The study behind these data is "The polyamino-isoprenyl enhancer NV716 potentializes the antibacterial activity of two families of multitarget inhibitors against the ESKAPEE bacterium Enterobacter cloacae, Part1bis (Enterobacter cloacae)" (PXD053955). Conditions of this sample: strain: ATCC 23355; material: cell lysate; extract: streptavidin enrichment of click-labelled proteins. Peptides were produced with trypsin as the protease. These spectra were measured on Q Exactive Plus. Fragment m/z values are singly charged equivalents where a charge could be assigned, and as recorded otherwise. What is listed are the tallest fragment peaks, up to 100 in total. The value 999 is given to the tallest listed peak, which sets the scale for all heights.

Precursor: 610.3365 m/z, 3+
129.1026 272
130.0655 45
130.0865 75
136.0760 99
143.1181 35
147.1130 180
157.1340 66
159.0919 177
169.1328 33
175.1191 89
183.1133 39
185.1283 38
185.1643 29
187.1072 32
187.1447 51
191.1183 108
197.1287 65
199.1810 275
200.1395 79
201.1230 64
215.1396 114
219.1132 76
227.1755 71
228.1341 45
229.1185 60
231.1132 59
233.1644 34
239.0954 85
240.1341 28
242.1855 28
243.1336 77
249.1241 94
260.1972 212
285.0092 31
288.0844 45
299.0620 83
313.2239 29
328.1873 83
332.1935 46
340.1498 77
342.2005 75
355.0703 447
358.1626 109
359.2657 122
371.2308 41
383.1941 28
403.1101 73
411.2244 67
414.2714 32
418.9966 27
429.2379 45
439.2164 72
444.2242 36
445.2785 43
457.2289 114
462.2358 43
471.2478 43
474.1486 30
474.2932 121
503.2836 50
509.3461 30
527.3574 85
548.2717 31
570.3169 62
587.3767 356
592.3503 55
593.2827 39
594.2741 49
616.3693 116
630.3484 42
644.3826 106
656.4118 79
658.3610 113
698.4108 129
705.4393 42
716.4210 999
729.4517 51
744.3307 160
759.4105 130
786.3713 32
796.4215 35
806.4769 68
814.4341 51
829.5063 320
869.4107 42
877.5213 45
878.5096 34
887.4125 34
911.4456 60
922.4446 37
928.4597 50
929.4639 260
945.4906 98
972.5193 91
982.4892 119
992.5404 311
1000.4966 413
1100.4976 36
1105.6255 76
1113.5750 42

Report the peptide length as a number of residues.
17 amino acid residues.

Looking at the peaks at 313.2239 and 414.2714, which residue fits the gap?
The separation is 101.0475, consistent with threonine (T) at residue mass 101.0477.

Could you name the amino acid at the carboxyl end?
The residue is lysine (K).

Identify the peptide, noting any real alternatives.
AKLTLN(deam)GDDAIELDVLK - 0.95

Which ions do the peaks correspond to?
129.1026	y1-H2O
130.0865	y1-NH3
147.1130	y1
183.1133	b2-NH3
200.1395	b2
242.1855	y2-H2O
260.1972	y2
288.0844	internal N(deam)GD
313.2239	b3
328.1873	internal LDV
340.1498	internal ELD-H2O
358.1626	internal ELD
359.2657	y3
403.1101	internal N(deam)GDD
414.2714	b4
457.2289	internal ELDV
471.2478	internal IELD
474.2932	y4
509.3461	b5-H2O
527.3574	b5
587.3767	y5
698.4108	y6-H2O
716.4210	y6
796.4215	b8-H2O
814.4341	b8
829.5063	y7
911.4456	b9-H2O
929.4639	b9
982.4892	b10-H2O
1000.4966	b10
1113.5750	b11

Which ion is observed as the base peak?
The annotation at m/z 716.4210 is y6, which stands for the last 6 residues (ELDVLK), charge 1+.

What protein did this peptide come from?
Citrate synthase (TUM16652_25560, A0ABD0BR37), residues 6 to 22 (not unique: other genes encoding it, 2).